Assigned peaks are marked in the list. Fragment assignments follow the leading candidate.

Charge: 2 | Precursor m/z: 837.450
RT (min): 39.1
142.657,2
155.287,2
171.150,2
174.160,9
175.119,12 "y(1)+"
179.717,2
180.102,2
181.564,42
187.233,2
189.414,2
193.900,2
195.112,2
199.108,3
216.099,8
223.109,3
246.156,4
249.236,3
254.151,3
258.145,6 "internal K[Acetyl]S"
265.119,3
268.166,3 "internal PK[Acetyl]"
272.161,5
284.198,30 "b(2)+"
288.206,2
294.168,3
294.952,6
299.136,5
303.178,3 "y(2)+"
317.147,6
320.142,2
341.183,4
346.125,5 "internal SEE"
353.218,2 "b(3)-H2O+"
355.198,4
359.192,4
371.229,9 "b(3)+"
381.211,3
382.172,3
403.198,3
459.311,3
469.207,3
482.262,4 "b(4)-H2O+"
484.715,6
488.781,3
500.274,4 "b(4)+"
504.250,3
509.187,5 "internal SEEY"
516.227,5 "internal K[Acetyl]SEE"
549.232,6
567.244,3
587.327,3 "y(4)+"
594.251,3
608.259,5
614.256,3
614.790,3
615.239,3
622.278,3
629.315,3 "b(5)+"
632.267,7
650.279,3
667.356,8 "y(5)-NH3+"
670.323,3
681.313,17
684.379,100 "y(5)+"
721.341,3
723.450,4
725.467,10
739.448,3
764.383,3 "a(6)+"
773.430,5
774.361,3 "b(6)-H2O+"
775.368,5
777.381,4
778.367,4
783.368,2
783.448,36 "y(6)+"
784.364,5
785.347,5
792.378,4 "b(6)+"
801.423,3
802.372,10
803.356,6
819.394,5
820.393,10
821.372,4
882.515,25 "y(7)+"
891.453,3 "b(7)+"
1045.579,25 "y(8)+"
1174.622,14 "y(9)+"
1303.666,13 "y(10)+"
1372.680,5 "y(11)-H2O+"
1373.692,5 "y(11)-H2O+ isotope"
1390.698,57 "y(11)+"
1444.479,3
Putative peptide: LK[Acetyl]SEEYVVPK[Acetyl]NQR
Probability correct: 90%
Formula: C74H120N20O24; Theoretical neutral mass: 1672.8784 Da; Intensity explained: 56%; Bond coverage: 10 of 12; Organism: Saccharomyces cerevisiae

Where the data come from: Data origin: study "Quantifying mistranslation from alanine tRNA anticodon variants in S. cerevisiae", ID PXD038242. The sample analysed here came from Saccharomyces cerevisiae. Conditions of this sample: material: cells; medium: medium lacking leucine and uracil. For digestion, trypsin was used. The peptide ions were fragmented by HCD; the mass spectrometer was Orbitrap Eclipse.